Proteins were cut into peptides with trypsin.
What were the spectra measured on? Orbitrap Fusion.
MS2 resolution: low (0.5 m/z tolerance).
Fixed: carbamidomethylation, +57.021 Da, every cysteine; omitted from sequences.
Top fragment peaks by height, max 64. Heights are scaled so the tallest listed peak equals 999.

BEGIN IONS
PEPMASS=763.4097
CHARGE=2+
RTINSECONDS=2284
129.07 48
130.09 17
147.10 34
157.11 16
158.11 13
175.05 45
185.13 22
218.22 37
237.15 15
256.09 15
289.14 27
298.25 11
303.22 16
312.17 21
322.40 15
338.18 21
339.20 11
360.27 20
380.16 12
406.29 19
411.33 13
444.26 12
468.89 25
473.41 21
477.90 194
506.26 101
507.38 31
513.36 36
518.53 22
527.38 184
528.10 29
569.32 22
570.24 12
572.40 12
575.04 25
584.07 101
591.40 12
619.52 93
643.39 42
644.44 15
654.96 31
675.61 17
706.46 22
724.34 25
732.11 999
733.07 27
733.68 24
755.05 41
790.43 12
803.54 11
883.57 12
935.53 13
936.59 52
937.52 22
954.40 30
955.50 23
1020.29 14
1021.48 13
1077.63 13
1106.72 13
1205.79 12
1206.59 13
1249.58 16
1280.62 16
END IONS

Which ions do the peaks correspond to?
y1 147.10; y2 218.22; y3 289.14; y4 360.27; y5 473.41; b8^2 477.90; b4 506.26; b4 iso1 507.38; b9^2 527.38; y6 572.40; b10^2 584.07; b11^2 619.52; b5 643.39; b5 iso1 644.44; b12^2 654.96; b8 954.40; b8 iso1 955.50

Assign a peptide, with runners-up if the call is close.
RFSDHPVDVLAAAK, firm, 99%

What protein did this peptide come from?
Probable enoyl-CoA hydratase EchA17 (echA17, I7FF54), residues 200 to 213.

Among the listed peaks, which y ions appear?
y1, y2, y3, y4, y5 and y6.